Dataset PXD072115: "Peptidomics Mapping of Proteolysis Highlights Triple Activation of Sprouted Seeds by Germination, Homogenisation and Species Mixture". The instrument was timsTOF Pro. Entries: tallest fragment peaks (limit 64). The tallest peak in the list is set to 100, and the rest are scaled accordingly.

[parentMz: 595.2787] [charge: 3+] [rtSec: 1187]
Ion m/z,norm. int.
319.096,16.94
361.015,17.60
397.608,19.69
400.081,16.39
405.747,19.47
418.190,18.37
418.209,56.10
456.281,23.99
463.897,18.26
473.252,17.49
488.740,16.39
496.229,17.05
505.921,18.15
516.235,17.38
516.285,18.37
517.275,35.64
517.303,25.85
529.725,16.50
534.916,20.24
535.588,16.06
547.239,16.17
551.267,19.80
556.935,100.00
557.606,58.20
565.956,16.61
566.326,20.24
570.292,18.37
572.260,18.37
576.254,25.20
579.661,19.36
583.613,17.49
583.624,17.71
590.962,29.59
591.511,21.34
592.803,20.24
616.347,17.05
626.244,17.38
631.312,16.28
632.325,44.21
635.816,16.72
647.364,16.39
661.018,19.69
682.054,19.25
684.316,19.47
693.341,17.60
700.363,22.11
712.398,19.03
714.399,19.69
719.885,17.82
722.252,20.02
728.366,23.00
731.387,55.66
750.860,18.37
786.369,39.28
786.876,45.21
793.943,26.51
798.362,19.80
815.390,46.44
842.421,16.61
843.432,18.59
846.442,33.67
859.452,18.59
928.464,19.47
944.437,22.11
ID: DPADNSHTTTQVVHVY, probability 90%
Chemical formula: C76H114N22O28
Calculated mass: 1782.8173 Da
Precursor mass error: -1.7 ppm
Protein match: Late embryogenesis abundant protein At3g53040-like (LOC101494467, A0A1S2Y0W2)
Position in protein: 58-73
Species: Cicer arietinum
Precursor neutral mass: 1782.814 Da
Residues the ladder does not order: N5-S6, H7-Q11, H14-Y16
Peak annotations:
556.935: y15 3+
418.209: y3
786.876: y14 2+ 13C
786.369: y14 2+
517.275: y4
592.803: y10 2+
750.860: y13 2+
693.341: y12 2+
616.347: y5